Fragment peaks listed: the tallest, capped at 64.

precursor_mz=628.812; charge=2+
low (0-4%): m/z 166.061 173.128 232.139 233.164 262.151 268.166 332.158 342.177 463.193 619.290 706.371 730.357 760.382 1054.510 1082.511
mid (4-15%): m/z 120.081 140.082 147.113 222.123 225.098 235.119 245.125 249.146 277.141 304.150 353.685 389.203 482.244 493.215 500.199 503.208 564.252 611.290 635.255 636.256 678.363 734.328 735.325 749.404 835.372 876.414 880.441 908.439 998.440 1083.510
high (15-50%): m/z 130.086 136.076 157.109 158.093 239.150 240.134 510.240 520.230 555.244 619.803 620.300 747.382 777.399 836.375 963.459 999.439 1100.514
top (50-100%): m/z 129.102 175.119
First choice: RHSEPVAMSSR - 0.99
PTMs: none; Theoretical neutral mass: 1255.6092 Da; Matched intensity: 50%; Backbone bonds with an ion: 10 of 10; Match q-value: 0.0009; Termini: one end was not made by the enzyme
Interpreted peaks:
157.109 y1-H2O
158.093 y1-NH3
175.119 y1
225.098 int HS
245.125 y2-NH3
262.151 y2
268.166 int PVA
277.141 b2-NH3
304.150 b5²⁺
332.158 y3-NH3
353.685 b6²⁺
389.203 b7²⁺
463.193 y4-NH3
482.244 a4
493.215 b4-NH3
510.240 b4
619.803 precursor-H2O²⁺
620.300 precursor-NH3²⁺
730.357 y7-NH3
747.382 y7
749.404 a7
760.382 b7-NH3
777.399 b7
876.414 y8
880.441 a8
908.439 b8
963.459 y9
1054.510 a10
1082.511 b10
1083.510 b10+i
1100.514 y10

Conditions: Proteins were proteolysed with trypsin. Source instrument: Q Exactive.